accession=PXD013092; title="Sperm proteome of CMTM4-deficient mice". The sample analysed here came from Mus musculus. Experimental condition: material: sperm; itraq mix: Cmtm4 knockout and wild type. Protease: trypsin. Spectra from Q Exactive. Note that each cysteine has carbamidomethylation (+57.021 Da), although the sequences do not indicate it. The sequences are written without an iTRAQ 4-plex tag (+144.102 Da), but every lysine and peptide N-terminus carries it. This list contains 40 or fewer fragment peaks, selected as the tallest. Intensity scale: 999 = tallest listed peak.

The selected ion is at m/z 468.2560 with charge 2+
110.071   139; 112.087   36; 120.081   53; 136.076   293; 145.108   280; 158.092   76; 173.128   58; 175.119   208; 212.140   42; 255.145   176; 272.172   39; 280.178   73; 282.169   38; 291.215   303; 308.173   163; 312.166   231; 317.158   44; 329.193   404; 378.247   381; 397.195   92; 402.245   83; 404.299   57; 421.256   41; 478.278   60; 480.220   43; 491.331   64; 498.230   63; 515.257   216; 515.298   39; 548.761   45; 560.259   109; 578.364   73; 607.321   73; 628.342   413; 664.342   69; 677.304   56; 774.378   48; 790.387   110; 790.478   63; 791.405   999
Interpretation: YLGEGPR, high
Elemental formula: C39[13C]3H66N11[15N]O12
Precursor mass error: -2.1 ppm
From protein: 26S proteasome regulatory subunit 6B (Psmc4, P54775)
Location: 239-245
Taxon: Mus musculus
Neutral mass: 934.497 Da
Labelled peaks:
imm(R-NH3): 112.087
imm(Y): 136.076
cleaved tag: 145.108
y1-NH3: 158.092
y1: 175.119
y2-NH3: 255.145
y2: 272.172
a1: 280.178
b1: 308.173
y3-NH3: 312.166
y3: 329.193
b2: 421.256
b3: 478.278
y5-NH3: 498.230
y5: 515.257
b4: 607.321
y6: 628.342
b5: 664.342